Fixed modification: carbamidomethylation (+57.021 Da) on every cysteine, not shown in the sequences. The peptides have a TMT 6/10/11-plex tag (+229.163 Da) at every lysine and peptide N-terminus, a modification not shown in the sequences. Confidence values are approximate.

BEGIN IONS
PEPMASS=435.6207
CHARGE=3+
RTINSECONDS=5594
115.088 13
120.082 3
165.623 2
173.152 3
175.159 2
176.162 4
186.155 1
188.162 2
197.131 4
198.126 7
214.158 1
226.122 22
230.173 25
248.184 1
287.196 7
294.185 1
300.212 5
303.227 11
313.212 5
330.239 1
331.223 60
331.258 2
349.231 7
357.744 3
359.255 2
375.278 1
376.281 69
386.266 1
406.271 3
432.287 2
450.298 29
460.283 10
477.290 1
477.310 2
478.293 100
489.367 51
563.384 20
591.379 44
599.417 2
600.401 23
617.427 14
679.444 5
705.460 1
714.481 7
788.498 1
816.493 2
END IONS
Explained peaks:
y(1) +K	376.28
y(2) +I	489.37
y(3) +Q	617.43
y(4) +P	714.48
y(4)^2+	357.74
b(1) +T	331.22
b(2) +F	478.29
b(3) +I	591.38
b(5) +PQ	816.49
y(1)-NH3	359.26
y(3)-H2O	599.42
y(3)-NH3	600.40
y(4)-NH3^2+	349.23
b(2)-H2O	460.28
a(1)	303.23
a(2)	450.30
a(3)	563.38
a(5)	788.50
PQ-CO internal	198.13
PQ internal	226.12
imm F	120.08
tag ion	230.17
Best hit: TFIPQIK
Conf.: high, 99%
Other candidates: none found
Formula: C57[13C]8H107N11[15N]2O14
Matched intensity: 88%
Protein: Ni/Fe-hydrogenase, b-type cytochrome subunit (Dhaf_2741, B8FWF5)
Stretches of unproven order: none

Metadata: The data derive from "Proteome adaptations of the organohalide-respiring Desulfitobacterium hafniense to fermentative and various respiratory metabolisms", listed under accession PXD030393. Derived from Desulfitobacterium hafniense DCB-2. Sample conditions: strain: DCB-2; material: cells; extract: OFF-Gel peptide fraction; fraction: 12. Digest: trypsin. MS2 spectra: HCD, acquired on Orbitrap Fusion Lumos.